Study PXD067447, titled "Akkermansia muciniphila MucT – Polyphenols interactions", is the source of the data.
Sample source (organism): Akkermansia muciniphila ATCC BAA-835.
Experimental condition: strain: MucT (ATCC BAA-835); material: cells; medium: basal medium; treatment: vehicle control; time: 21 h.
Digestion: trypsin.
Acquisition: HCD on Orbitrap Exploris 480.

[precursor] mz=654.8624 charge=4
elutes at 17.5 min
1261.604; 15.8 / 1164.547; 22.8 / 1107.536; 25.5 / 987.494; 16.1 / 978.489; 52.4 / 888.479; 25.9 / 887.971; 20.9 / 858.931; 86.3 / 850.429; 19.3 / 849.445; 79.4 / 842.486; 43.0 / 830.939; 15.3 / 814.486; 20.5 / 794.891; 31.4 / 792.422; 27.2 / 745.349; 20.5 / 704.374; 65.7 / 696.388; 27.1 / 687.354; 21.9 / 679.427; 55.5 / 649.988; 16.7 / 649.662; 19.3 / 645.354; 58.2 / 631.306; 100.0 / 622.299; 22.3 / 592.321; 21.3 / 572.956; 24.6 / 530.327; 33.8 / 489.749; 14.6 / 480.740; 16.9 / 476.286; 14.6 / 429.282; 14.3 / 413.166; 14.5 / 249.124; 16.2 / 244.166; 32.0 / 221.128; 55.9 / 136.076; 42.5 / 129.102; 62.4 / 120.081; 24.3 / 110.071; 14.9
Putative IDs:
#1 VLRPVNYPQGTPGHGSVVVETPKGK (90%)
Monoisotopic mass: 2615.4184 Da | Error: +0.8 ppm | Bond coverage: 6 of 24 | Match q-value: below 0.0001 | Species: Akkermansia muciniphila | Precursor neutral mass: 2615.420 Da
Marked peaks:
* 429.282 = y4
* 530.327 = y5
* 696.388 = y14++
* 887.971 = y18++
* 592.321 = y18+++
* 679.427 = b6
* 842.486 = b7
* 830.939 = b16++
* 129.102 = y1-H2O
* 110.071 = Imm-H
* 136.076 = Imm-Y
* 888.479 = y18++ isotope
Further peaks fit a co-eluting peptide: TFKVNNPGEEGFDASKPK, 3+, precursor 655.66. Ions: y2 244.166, b2 249.124, b4 476.286, y6 645.354, b6 704.374, y7 792.422, y8 849.445, y9 978.489, b9 987.494, y10 1107.536, y11 1164.547, y12 1261.604